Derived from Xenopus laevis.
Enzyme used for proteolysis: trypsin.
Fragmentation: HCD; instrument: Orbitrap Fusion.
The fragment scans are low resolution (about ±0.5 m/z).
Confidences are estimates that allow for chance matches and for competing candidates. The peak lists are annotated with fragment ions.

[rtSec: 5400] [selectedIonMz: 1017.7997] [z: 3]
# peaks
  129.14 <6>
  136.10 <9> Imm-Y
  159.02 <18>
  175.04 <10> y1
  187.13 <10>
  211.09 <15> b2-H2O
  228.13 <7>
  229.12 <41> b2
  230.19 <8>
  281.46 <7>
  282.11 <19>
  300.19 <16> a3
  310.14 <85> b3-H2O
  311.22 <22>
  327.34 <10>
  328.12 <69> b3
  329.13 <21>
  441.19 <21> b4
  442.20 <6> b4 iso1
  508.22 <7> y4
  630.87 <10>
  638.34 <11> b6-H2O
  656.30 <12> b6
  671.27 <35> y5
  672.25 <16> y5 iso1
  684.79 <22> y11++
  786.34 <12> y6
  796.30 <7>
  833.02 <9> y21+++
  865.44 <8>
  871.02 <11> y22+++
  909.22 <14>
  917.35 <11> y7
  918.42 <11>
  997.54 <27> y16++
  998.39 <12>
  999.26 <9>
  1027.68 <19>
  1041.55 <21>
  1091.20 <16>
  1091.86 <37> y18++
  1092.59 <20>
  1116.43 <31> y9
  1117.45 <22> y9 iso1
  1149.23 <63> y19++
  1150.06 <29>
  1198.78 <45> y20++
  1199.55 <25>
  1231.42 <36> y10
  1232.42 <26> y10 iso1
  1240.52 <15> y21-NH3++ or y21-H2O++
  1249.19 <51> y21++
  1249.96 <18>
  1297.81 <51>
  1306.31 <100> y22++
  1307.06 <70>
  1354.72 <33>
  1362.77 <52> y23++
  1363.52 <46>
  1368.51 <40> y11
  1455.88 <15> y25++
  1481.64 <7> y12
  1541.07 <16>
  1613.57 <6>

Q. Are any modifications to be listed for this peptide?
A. Yes, the peptide has acetylation on the N-terminus.

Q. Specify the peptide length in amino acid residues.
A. 26 residues in total.

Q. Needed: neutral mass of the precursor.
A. 3050.377 Da, calculated as (m/z − 1.00728) × 3.

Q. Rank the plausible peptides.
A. (ac)-VSVINTVDTSHEDMIHDAQMDYYGIR
Reliability: confident, 99%

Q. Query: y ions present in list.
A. y1, y4, y5, y6, y7, y9, y10, y11, y12, y16, y18, y19, y20, y21, y22, y23 and y25.

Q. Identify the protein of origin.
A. Protein SEC13 homolog (XELAEV_18023937mg, A0A974D7I0), residues 2 to 27; the same sequence is also encoded elsewhere (other genes: 2).

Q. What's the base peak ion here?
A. Peak m/z 1306.31 -> y22++: the last 22 residues (NTVDTSHEDMIHDAQMDYYGIR), charge 2+.